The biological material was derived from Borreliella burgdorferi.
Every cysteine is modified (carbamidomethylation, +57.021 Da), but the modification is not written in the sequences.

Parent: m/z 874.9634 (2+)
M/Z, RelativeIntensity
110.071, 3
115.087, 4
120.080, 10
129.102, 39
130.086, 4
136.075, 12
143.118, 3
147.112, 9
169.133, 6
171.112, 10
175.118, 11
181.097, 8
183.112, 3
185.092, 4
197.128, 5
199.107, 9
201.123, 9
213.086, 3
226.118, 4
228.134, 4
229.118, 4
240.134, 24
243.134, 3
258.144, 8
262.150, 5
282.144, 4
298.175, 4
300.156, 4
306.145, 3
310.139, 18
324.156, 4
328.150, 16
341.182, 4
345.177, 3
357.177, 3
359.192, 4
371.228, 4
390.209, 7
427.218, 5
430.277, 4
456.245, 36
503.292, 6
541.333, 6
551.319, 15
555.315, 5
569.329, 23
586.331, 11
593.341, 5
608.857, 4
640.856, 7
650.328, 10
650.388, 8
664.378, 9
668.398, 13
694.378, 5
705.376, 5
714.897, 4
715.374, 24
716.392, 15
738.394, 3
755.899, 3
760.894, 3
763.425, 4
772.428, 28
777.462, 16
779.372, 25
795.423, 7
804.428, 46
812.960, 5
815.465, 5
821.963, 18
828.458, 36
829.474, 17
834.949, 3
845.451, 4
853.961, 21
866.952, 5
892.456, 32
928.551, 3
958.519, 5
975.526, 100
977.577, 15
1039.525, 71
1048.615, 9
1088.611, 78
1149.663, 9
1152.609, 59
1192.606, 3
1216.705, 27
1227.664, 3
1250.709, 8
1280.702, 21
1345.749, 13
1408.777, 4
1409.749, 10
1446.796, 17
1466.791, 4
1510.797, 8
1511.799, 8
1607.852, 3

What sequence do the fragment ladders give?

Converting the precursor at m/z 874.9634 (2+) to neutral mass gives 1747.912 Da.

y series from the C-terminal end, starting value H2O + H+ (19.018):
y1 175.118: +156.100 = R
y2 262.150: +87.032 = S
y3 390.209: +128.059 = Q
y4 503.292: +113.083 = L/I
y5 650.328: +147.036 = M(+15.99)
y6 779.372: +129.044 = E
y7 892.456: +113.084 = L/I
y8 1039.525: +147.069 = F
y9 1152.609: +113.084 = L/I
y10 1280.702: +128.093 = K
y11 1409.749: +129.047 = E
y12 1510.797: +101.048 = T
y13 1607.852: +97.055 = P
Beyond the last y ion, up to the whole peptide (MH+): 141.07 = V with the terminal +42.01

We match the spectrum to [+42.0106]-VPTEKLFIEM[+15.9949]IQSR, calculated mass 1747.918 Da. The ladders do not distinguish L from I.

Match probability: 99%
Interpreted peaks:
| m/z | ion |
|---|---|
| 175.118 | y1 |
| 262.150 | y2 |
| 390.209 | y3 |
| 503.292 | y4 |
| 650.328 | y5 |
| 779.372 | y6 |
| 892.456 | y7 |
| 1039.525 | y8 |
| 1152.609 | y9 |
| 1280.702 | y10 |
| 640.856 | y10²⁺ |
| 1409.749 | y11 |
| 705.376 | y11²⁺ |
| 1510.797 | y12 |
| 755.899 | y12²⁺ |
| 1607.852 | y13 |
| 804.428 | y13²⁺ |
| 586.331 | y5-CH4SO |
| 715.374 | y6-CH4SO |
| 828.458 | y7-CH4SO |
| 975.526 | y8-CH4SO |
| 1088.611 | y9-CH4SO |
| 1216.705 | y10-CH4SO |
| 608.857 | y10-CH4SO²⁺ |
| 1345.749 | y11-CH4SO |
| 1446.796 | y12-CH4SO |
| 772.428 | y13-CH4SO²⁺ |
| 795.423 | y13-H2O²⁺ |
| 310.139 | internal-PTE-H2O |
| 328.150 | internal-PTE |
| 341.182 | internal-TEK-H2O |
| 359.192 | internal-TEK |
| 371.228 | internal-EKL |
| 456.245 | internal-PTEK |
| 569.329 | internal-PTEKL |
| 716.392 | internal-PTEKLF |
| 120.080 | imm(F) |
| 829.474 | y7-CH4SO iso1 |
| 1511.799 | y12 iso1 |